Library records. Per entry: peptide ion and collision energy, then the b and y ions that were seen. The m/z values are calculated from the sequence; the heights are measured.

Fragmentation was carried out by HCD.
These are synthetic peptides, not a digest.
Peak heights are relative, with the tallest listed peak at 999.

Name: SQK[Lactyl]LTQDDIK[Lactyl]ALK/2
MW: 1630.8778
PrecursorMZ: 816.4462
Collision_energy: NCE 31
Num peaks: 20
147.113 600 y1
216.098 570 b2
260.197 163 y2
331.234 186 y3
416.214 999 b3
529.298 130 b4
531.350 191 y4
630.346 27 b5
644.434 142 y5
708.901 45 y11^2+
759.461 100 y6
873.431 15 b7
874.488 142 y7
988.458 4 b8
1002.547 174 y8
1101.542 32 b9
1103.594 688 y9
1216.678 216 y10
1372.695 9 b11
1416.794 43 y11

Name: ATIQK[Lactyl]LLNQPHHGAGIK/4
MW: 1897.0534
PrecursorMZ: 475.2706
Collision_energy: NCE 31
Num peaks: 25
147.113 999 y1
159.113 27 y3^2+
173.092 89 b2
260.197 105 y2
307.679 357 b5^2+
317.218 116 y3
388.255 9 y4
408.727 316 y8^2+
414.235 302 b4
445.277 235 y5
495.616 76 y13^3+
529.778 354 y10^2+
538.302 166 y14^3+
582.336 291 y6
586.320 331 y11^2+
614.351 333 b5
642.862 443 y12^2+
719.395 79 y7
727.435 168 b6
791.428 73 b14^2+
806.950 142 y14^2+
816.448 509 y8
840.519 22 b7
863.492 16 y15^2+
944.506 25 y9

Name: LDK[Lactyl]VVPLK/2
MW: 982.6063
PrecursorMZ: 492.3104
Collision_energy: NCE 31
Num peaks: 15
147.113 439 y1
229.118 230 b2
260.197 80 y2
357.250 999 y3
378.255 157 y6^2+
429.234 347 b3
435.768 93 y7^2+
456.318 288 y4
528.303 298 b4
555.386 265 y5
627.371 52 b5
724.424 25 b6
755.503 239 y6
837.508 2 b7
870.529 309 y7